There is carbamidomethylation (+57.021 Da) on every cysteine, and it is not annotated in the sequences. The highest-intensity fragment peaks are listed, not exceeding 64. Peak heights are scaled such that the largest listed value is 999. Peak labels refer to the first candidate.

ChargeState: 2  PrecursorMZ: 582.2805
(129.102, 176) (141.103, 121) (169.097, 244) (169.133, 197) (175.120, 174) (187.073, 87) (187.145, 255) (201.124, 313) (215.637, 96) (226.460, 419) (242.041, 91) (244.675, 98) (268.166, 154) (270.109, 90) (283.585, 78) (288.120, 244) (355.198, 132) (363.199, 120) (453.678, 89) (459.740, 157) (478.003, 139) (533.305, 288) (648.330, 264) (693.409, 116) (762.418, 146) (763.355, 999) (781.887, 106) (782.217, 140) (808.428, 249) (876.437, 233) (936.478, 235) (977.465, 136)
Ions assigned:
175.120  y1
363.199  y3
533.305  y5
648.330  y6
763.355  y7
876.437  y8
187.073  b2
288.120  b3
270.109  b3-H2O
Ranking: {"ADTLDDAVTSR": "confident"}
PTMs: none
Formula: C46H78N14O21
Monoisotopic mass: 1162.5466 Da
Precursor mass error: -0.1 ppm
Share of listed intensity explained: 39%
Neutral mass: 1162.546 Da
Order not shown by the fragments: A1-D2, A7-V8, T9-S10

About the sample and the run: Experimental condition: organism: Mycobacterium smegmatis; material: cell lysate immunoprecipitate; treatment: anti-FLAG pull-down; time: 12 h growth. Digestion enzyme: trypsin. Acquisition details: instrument orbitrap, fragmentation HCD.